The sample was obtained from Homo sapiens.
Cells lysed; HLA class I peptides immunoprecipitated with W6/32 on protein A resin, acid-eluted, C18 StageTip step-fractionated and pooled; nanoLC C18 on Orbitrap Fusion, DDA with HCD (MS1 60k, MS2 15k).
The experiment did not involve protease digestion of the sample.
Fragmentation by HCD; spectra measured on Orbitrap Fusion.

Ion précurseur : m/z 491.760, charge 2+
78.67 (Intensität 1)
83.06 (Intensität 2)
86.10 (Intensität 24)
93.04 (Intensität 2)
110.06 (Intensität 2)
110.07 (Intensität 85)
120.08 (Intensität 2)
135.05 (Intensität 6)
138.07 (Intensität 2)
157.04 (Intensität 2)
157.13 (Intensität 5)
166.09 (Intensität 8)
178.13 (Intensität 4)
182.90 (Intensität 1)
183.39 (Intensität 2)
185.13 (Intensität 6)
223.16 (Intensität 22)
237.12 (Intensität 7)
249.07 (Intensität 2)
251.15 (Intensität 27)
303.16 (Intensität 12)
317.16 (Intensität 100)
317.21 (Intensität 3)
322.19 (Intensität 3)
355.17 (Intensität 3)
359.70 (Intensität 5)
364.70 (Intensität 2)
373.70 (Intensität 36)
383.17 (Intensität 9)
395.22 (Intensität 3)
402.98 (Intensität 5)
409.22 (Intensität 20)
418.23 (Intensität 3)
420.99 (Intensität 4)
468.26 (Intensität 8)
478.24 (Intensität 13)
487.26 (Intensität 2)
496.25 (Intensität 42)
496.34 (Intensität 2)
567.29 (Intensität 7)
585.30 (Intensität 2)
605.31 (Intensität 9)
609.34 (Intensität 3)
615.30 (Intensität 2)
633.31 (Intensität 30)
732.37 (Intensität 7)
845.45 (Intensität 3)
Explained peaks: 166.09 y1 | 237.12 y2 | 487.26 y4 | 732.37 y7 | 845.45 y8 | 251.15 b2 | 496.25 b5 | 633.31 b6 | 317.16 b6++ | 373.70 b7++ | 409.22 b8++ | 478.24 b5-H2O | 615.30 b6-H2O | 364.70 b7-H2O++ | 223.16 a2 | 468.26 a5 | 605.31 a6 | 157.13 int(LA-CO) | 185.13 int(LA) | 322.19 int(AHL) | 383.17 int(SSAH) | 86.10 immonium L/I | 110.07 immonium H | 120.08 immonium F
Shortlist:
  HLSSAHLAF (almost certain)
Mods: none; Formula: C45H67N13O12; Calculated monoisotopic mass: 981.5032 Da; Matched intensity: 86%; Cleavages seen: 6 of 8; Taxon: Homo sapiens